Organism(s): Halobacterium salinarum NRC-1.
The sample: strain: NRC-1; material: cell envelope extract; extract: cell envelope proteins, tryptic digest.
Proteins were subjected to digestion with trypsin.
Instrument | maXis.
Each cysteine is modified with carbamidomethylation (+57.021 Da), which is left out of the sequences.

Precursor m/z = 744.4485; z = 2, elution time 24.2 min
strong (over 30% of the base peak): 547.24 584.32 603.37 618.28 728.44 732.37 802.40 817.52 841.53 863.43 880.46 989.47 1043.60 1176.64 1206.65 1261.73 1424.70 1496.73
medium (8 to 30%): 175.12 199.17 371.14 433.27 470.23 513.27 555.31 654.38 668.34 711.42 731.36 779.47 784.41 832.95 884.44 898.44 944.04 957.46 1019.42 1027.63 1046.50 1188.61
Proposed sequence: LIYASVLPMILVR
Conf.: high
Modified residues: none
Molecular formula: C71H122N16O16S
Precursor mass error: -8.1 ppm
Explained intensity: 17%
Backbone bonds with an ion: 5 of 12
Source protein: Protein translocase subunit SecY (secY, Q9HPB1)
Position in protein: 287-299
Species: Halobacterium salinarum
Stretches of unproven order: Y3-A4, S5-V6, P8-V12
Peak labels: {"y(6)": 728.44, "y(11)": 1261.73, "y(7)": 841.53, "y(9)": 1027.63, "y(6)-NH3": 711.42, "y(1)": 175.12}
Likely also present: AVDNLAGVATLYPETITLITR/3 at m/z 744.41, with b(5) 513.27, y(5) 603.37, y(9) 1043.60, b(12) 1188.61